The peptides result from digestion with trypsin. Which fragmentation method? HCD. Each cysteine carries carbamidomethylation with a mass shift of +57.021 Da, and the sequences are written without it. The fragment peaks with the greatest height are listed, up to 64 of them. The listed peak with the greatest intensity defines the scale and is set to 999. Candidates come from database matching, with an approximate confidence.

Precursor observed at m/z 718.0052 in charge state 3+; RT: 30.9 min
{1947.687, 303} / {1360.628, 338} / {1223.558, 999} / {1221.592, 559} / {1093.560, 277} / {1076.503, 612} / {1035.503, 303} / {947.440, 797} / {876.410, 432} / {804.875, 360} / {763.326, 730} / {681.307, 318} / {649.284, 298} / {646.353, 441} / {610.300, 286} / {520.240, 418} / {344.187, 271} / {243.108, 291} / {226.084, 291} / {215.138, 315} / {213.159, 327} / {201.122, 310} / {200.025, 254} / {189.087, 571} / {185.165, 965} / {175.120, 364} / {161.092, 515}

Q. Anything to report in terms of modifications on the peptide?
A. No, nothing to report.

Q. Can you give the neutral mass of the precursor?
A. 2150.994 Da; that is (m/z − 1.00728) times 3.

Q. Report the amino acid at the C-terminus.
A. That is arginine (R).

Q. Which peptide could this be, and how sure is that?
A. TSNQLTFHFEALNEDTER (prob. 99%)

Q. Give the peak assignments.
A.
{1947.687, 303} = unknown / {1360.628, 338} = y(11) / {1223.558, 999} = y(10) / {1221.592, 559} = unknown / {1093.560, 277} = unknown / {1076.503, 612} = precursor(2+) / {1035.503, 303} = unknown / {947.440, 797} = y(8) / {876.410, 432} = y(7) / {804.875, 360} = y(13)(2+) / {763.326, 730} = y(6) / {681.307, 318} = unknown / {649.284, 298} = y(5) / {646.353, 441} = unknown / {610.300, 286} = unknown / {520.240, 418} = y(4) / {344.187, 271} = unknown / {243.108, 291} = internal NQ / {226.084, 291} = unknown / {215.138, 315} = internal LT / {213.159, 327} = unknown / {201.122, 310} = unknown / {200.025, 254} = unknown / {189.087, 571} = b(2) / {185.165, 965} = unknown / {175.120, 364} = y(1) / {161.092, 515} = a(2)

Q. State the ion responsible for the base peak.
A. The peak at m/z 1223.558 is y(10): the last 10 residues (FEALNEDTER), charge 1+.

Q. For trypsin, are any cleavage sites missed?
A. No missed sites.

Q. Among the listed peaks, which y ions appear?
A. y1, y4, y5, y6, y7, y8, y10, y11 and y13.